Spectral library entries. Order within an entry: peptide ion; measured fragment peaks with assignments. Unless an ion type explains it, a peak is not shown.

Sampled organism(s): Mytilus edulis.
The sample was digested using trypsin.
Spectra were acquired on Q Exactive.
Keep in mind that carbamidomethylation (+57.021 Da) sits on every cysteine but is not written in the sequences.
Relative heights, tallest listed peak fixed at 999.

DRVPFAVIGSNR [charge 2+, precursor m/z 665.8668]
[
112.087 <88> = R-NH3 immonium
120.081 <305> = F immonium
175.118 <441> = y1
255.108 <683> = b2-NH3
272.134 <451> = b2
316.165 <147> = internal-PFA
371.202 <141> = b3
433.215 <106> = y4
546.300 <144> = y5
599.840 <116> = y11-NH3^2
608.350 <999> = y11^2
645.363 <109> = y6
656.854 <139> = p-H2O^2
657.354 <344> = p-NH3^2
686.360 <134> = b6
716.407 <195> = y7
785.431 <200> = b7
898.513 <151> = b8
960.523 <892> = y9
1059.590 <367> = y10
1156.601 <93> = b11
]
P(correct): 99%

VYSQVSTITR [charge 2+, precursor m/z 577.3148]
[
84.045 <90> = Q-NH3 immonium
86.097 <244> = L/I immonium
101.071 <113> = Q immonium
136.075 <904> = Y immonium
175.118 <171> = y1
200.139 <86> = internal-QV-CO
215.139 <32> = internal-TI
216.097 <159> = internal-SQ
228.135 <35> = internal-QV
235.143 <588> = a2
251.103 <38> = internal-YS
259.140 <53> = y2-NH3
263.138 <174> = b2
276.166 <42> = y2
315.166 <47> = internal-SQV
379.162 <33> = internal-YSQ
389.251 <46> = y3
393.727 <38> = y7-H2O^2
490.298 <78> = y4
518.774 <32> = y9-H2O^2
676.396 <422> = y6
787.433 <50> = y7-NH3
804.454 <170> = y7
873.483 <49> = y8-H2O
891.487 <999> = y8
1054.554 <118> = y9
]
P(correct): 99%

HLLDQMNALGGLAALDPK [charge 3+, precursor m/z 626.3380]
[
130.086 <63> = y1-NH3
147.113 <163> = y1
223.155 <92> = a2
226.154 <151> = y2-H2O
228.134 <167> = internal-LGG
240.134 <79> = b4^2
244.091 <70> = internal-DQ
244.165 <999> = y2
251.150 <300> = b2
299.172 <86> = internal-NAL
346.226 <90> = b3-H2O
364.231 <74> = b3
371.195 <76> = internal-AALD
453.712 <84> = b8-NH3^2
479.260 <135> = b4
543.312 <136> = y5
607.321 <637> = b5
614.343 <128> = y6
738.355 <468> = b6
784.449 <125> = y8
841.478 <651> = y9
852.403 <351> = b7
895.445 <90> = a8
906.412 <122> = b8-NH3
923.447 <547> = b8
]
P(correct): 99%

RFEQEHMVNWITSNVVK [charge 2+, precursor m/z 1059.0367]
[
147.112 <127> = y1
159.092 <77> = W immonium
246.180 <149> = y2
303.129 <106> = internal-TSN
304.175 <78> = b2
402.196 <115> = internal-TSNV
433.219 <78> = b3
459.290 <105> = y4
546.322 <222> = y5
586.268 <875> = b9^2
647.369 <391> = y6
662.325 <114> = a5
679.305 <728> = b10^2
679.807 <999> = b10^2 13C
690.320 <393> = b5
735.848 <388> = b11^2
777.373 <139> = b12-H2O^2
777.867 <401> = b12-NH3^2
786.371 <113> = b12^2
827.380 <371> = b6
877.905 <117> = b14-H2O^2
886.914 <371> = b14^2
887.413 <662> = b14^2 13C
936.444 <399> = b15^2
936.948 <671> = b15^2 13C
958.425 <294> = b7
1171.537 <538> = b9
1357.614 <294> = b10
1358.611 <357> = b10 13C
1470.693 <378> = b11
1471.692 <514> = b11 13C
]
P(correct): 99%